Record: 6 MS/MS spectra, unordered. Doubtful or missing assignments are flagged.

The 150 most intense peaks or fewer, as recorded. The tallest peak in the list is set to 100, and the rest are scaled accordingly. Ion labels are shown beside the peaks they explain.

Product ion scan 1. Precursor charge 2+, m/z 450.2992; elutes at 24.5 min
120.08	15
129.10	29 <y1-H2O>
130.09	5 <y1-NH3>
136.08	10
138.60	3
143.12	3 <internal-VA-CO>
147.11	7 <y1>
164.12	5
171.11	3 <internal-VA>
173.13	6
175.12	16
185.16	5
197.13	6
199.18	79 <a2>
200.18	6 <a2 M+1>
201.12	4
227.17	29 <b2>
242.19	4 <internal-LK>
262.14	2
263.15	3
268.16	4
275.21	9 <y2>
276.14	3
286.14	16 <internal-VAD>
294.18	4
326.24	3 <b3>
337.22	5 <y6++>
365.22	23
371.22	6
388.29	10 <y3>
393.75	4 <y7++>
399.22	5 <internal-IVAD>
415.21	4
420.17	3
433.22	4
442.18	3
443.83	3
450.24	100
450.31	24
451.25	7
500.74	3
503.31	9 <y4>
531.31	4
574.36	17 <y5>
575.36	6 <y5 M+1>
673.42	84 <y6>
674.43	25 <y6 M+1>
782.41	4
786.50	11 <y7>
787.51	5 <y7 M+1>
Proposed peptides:
  LIVADLKK, 0.99

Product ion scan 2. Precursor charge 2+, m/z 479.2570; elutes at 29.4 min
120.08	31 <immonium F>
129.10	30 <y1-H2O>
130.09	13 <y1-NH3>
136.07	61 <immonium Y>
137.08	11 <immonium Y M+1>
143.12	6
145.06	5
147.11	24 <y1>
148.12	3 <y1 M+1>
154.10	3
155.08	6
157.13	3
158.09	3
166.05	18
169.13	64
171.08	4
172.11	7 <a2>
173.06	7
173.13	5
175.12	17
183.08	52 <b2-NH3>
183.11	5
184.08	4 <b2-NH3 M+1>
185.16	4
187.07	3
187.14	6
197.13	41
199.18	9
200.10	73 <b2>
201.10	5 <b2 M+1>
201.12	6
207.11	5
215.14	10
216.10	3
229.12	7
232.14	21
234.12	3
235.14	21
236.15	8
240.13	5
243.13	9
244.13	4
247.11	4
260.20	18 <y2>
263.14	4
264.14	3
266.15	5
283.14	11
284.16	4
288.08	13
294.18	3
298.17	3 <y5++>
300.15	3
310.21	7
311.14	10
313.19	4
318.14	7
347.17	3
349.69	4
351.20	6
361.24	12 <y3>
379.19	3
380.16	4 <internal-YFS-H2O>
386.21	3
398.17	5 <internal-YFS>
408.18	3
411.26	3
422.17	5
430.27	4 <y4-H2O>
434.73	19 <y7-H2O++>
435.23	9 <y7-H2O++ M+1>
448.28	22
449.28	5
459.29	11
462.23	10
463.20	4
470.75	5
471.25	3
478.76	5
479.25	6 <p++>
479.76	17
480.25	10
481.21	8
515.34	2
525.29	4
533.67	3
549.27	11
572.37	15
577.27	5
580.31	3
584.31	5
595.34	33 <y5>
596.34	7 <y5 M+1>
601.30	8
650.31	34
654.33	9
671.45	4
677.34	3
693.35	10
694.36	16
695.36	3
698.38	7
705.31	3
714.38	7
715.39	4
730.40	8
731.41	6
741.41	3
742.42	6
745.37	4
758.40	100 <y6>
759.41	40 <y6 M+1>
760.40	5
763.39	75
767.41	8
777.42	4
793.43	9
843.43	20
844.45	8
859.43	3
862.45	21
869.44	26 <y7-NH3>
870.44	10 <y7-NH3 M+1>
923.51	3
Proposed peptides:
  AQYFSTLK, 0.95

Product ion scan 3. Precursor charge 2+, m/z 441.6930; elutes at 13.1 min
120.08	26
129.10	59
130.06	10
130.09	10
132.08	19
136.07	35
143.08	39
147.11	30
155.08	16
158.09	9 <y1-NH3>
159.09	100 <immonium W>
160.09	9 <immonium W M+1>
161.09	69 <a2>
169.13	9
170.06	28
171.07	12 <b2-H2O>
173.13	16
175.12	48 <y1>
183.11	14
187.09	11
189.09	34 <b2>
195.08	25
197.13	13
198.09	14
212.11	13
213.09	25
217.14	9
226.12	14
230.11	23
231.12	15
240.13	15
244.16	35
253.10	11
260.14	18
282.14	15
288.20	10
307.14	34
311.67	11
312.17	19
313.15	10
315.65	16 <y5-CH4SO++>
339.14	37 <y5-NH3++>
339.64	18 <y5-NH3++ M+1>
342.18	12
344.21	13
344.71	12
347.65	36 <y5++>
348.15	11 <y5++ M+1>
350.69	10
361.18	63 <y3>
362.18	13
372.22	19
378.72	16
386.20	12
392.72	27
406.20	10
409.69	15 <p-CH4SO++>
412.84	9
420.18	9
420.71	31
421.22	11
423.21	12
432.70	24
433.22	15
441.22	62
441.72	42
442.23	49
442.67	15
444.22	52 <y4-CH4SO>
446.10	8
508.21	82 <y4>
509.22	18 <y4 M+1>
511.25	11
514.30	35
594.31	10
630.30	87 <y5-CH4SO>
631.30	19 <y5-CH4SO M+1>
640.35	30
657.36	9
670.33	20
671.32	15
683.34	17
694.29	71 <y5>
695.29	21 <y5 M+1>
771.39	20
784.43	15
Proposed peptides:
  STWM[+15.9949]GER, 0.55

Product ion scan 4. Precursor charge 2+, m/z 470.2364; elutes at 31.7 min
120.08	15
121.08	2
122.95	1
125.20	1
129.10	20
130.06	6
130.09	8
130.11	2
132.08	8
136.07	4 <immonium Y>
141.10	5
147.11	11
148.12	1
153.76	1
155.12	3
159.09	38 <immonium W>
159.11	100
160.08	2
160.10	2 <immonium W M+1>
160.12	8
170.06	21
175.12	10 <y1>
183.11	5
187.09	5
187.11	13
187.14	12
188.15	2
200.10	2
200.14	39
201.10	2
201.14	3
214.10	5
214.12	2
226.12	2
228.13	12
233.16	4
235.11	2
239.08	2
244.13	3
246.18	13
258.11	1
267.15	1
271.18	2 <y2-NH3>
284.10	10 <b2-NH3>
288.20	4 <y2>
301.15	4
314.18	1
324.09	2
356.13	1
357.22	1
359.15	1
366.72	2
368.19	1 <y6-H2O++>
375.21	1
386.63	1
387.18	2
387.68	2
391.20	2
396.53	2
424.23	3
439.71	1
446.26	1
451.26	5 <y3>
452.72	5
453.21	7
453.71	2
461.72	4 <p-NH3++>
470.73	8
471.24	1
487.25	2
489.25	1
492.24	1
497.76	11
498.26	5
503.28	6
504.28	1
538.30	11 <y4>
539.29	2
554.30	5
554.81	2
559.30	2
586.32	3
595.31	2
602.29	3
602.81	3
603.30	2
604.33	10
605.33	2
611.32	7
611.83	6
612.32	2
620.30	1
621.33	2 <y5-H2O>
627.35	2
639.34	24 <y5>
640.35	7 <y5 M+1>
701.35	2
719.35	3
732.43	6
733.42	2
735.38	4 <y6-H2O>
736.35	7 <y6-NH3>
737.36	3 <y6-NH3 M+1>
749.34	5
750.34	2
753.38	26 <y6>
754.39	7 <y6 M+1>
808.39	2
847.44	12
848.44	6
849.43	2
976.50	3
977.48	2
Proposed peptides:
  WNTSYLR, 0.98

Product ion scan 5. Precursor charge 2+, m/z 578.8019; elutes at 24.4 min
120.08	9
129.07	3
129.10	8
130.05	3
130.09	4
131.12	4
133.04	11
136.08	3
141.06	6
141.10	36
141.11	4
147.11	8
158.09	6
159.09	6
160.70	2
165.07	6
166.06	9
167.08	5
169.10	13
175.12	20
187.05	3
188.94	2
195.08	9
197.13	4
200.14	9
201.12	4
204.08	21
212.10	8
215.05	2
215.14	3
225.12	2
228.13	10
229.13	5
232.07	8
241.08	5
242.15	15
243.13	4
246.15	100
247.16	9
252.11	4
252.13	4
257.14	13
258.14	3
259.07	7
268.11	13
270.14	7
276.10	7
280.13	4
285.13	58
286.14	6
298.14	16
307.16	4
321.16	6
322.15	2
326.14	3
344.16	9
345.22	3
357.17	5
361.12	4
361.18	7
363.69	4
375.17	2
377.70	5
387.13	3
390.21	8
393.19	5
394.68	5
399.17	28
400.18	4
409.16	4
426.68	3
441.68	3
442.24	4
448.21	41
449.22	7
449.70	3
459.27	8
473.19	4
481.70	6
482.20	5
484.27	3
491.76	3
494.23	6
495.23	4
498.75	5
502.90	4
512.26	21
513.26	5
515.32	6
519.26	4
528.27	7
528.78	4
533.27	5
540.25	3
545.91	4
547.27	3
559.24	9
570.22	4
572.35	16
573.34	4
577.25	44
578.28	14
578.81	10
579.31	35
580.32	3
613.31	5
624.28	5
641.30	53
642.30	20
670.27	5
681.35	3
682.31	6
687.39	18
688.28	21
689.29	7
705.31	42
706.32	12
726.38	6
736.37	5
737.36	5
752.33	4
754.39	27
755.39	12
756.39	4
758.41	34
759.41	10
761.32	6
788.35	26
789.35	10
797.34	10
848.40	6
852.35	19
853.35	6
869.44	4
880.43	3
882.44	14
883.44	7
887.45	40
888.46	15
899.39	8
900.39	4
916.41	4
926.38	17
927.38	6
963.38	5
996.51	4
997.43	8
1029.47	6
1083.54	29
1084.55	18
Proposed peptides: unassigned

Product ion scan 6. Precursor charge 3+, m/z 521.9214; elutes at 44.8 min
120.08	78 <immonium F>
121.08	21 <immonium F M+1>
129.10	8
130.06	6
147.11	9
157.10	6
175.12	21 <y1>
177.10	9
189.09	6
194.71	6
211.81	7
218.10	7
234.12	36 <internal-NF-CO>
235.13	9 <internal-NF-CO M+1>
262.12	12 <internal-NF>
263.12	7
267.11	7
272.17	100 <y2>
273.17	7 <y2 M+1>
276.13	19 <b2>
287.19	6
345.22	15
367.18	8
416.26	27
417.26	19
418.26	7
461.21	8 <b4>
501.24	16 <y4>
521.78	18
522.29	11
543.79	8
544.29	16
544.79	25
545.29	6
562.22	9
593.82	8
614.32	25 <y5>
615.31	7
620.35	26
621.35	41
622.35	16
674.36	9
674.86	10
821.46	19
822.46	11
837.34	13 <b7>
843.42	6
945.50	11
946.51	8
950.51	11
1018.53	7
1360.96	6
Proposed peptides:
  FQANFNDIINDPR, 0.90

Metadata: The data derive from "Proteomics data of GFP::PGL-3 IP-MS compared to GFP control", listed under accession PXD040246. The sample was sourced from Caenorhabditis elegans. The sample: material: embryos; treatment: heat stress (26 °C); extract: GFP-Trap immunoprecipitation. Protease used: trypsin. Run on Orbitrap Exploris 480, fragmented with HCD.